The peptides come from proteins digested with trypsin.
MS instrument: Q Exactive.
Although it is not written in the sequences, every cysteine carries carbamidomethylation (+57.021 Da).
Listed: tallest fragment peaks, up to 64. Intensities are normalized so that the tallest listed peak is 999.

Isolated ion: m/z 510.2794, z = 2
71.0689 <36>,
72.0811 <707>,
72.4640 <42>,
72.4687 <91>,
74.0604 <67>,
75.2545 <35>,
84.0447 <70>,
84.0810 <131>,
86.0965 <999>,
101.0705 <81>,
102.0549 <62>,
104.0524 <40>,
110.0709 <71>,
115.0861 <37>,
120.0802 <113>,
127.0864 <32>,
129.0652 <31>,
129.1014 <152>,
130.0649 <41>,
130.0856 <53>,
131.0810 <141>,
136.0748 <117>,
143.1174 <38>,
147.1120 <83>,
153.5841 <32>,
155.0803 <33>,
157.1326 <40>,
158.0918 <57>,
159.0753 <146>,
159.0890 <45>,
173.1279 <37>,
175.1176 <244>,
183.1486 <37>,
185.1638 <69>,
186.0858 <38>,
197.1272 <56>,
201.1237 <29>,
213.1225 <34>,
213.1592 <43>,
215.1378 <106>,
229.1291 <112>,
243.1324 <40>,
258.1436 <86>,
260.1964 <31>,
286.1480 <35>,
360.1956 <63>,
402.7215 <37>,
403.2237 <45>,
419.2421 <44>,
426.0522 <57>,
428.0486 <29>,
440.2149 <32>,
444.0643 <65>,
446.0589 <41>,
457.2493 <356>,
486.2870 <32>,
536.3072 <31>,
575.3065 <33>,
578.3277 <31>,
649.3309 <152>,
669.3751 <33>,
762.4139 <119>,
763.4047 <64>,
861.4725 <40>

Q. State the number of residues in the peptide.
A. 9 residues long.

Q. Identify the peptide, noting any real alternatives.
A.
- SAVLTELMR - 99%

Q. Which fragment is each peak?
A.
y1 +R: 175.1176
y3 +LM: 419.2421
y5 +TE: 649.3309
y6 +L: 762.4139
y7 +V: 861.4725
b2 +SA: 159.0753
b3 +V: 258.1436
y1-NH3: 158.0918
a2: 131.0810
internal VL-CO: 185.1638
internal LT-H2O: 197.1272
internal VL: 213.1592
internal LT: 215.1378
internal EL: 243.1324
V immonium: 72.0811
T immonium: 74.0604
E-H2O immonium: 84.0447
L/I immonium: 86.0965
E immonium: 102.0549
M immonium: 104.0524

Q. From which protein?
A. Uncharacterized protein (NITMOv2_1049, A0A0K2G967), residues 26 to 34.

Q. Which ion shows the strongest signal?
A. Ion: L/I immonium. m/z: 86.0965. Corresponds to the immonium ion of leucine or isoleucine.

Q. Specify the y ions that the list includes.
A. y1, y3, y5, y6 and y7.

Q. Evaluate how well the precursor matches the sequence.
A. m/z calculated: 510.2813. Resulting error: -3.8 ppm.